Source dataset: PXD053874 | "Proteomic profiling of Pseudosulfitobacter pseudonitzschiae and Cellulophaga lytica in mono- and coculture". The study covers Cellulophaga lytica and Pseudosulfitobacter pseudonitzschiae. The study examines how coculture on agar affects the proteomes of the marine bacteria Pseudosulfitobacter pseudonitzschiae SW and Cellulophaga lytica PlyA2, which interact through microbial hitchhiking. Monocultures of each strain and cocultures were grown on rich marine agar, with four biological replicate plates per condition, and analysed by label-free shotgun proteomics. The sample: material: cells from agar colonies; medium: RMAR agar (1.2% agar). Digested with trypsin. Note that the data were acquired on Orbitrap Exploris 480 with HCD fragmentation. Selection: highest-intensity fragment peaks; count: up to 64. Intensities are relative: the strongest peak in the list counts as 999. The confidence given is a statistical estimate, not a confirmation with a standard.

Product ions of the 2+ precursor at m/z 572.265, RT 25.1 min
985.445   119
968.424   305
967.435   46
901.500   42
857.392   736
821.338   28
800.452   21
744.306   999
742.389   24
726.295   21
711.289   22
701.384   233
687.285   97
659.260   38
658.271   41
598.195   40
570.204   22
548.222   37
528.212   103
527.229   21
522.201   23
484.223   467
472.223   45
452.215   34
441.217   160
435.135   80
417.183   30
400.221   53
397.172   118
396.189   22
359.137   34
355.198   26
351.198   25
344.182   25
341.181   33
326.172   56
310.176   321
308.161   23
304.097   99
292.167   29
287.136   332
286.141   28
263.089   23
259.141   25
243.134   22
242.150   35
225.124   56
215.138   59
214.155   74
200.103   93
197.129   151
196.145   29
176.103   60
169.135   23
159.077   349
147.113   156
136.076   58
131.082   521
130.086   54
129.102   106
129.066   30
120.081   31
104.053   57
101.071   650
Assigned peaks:
| m/z | ion |
|---|---|
| 147.11 | y1 +K |
| 310.18 | y2 +Y |
| 441.22 | y3 +M |
| 687.29 | y5 +DM |
| 744.31 | y6 +G |
| 857.39 | y7 +L |
| 985.45 | y8 +Q |
| 159.08 | b2 +SA |
| 287.14 | b3 +Q |
| 400.22 | b4 +L |
| 129.10 | y1-H2O |
| 130.09 | y1-NH3 |
| 292.17 | y2-H2O |
| 726.30 | y6-H2O |
| 967.44 | y8-H2O |
| 968.42 | y8-NH3 |
| 484.22 | y8-H2O++ |
| 131.08 | a2 |
| 259.14 | a3 |
| 200.10 | int AQ |
| 214.16 | int QL-CO |
| 242.15 | int QL |
| 263.09 | int MM |
| 286.14 | int LGD |
| 304.10 | int GDM |
| 417.18 | int LGDM |
| 435.14 | int GDMM |
| 101.07 | imm. Q |
| 104.05 | imm. M |
| 136.08 | imm. Y |
Suggested sequence: SAQLGDMMYK
Certainty: very high, 99%
Other possibilities: none close
Chemical formula: C48H78N12O16S2; Calculated monoisotopic mass: 1142.5100 Da; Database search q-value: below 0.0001; Species: Cellulophaga lytica; Precursor neutral mass: 1142.515 Da; Residues whose order the peaks leave open: S1-A2, D6-M7
Likely also present: EITVPLSAEGK [z=2] - b2 243.13, b3 344.18, y7 701.38, y8 800.45, y9 901.50